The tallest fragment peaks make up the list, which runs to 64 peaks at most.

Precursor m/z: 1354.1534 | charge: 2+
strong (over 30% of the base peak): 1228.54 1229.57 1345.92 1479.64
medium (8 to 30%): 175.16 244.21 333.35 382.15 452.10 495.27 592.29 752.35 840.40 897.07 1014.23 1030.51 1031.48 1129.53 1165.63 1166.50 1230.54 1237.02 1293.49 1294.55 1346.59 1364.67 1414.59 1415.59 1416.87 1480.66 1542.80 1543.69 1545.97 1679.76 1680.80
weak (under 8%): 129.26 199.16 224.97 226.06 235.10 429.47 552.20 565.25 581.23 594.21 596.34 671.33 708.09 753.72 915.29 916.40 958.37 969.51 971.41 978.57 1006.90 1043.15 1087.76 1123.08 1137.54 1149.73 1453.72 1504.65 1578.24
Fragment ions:
* 175.16 = y1
* 333.35 = y3
* 592.29 = y5
* 1030.51 = y9
* 1228.54 = y11
* 1414.59 = y13
* 708.09 = y13++
* 1542.80 = y14
* 1679.76 = y15
* 840.40 = y15++
* 897.07 = y16++
* 978.57 = y17++
* 1043.15 = y18++
* 1237.02 = y21++
* 235.10 = b2
* 382.15 = b3
* 495.27 = b4
* 752.35 = b6
* 915.29 = b7
* 1165.63 = b9
* 1293.49 = b10
* 1364.67 = b11
* 1479.64 = b12
* 244.21 = y2-H2O
* 916.40 = y8-NH3
* 969.51 = y17-H2O++
* 1346.59 = b11-H2O
* 1137.54 = a9
* 1229.57 = y11 13C
* 1294.55 = b10 13C
* 1415.59 = y13 13C
* 1480.66 = b12 13C
* 1543.69 = y14 13C
* 1680.80 = y15 13C
Possible identities: {"SFFLQEYLHQADPTPNNIQMASR": "99%"}
Molecular formula: C120H179N33O37S | Error: +2.3 ppm | Explained intensity: 68%

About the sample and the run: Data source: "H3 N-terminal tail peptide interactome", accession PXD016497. This sample is of Xenopus laevis origin. Conditions of this sample: material: egg extract; extract: biotinylated H3.3 N-terminal tail peptide pull-down, streptavidin beads. Protease: trypsin. The instrument in this experiment was Orbitrap Fusion; ions were fragmented by HCD. The fragment scans are low resolution (about ±0.5 m/z).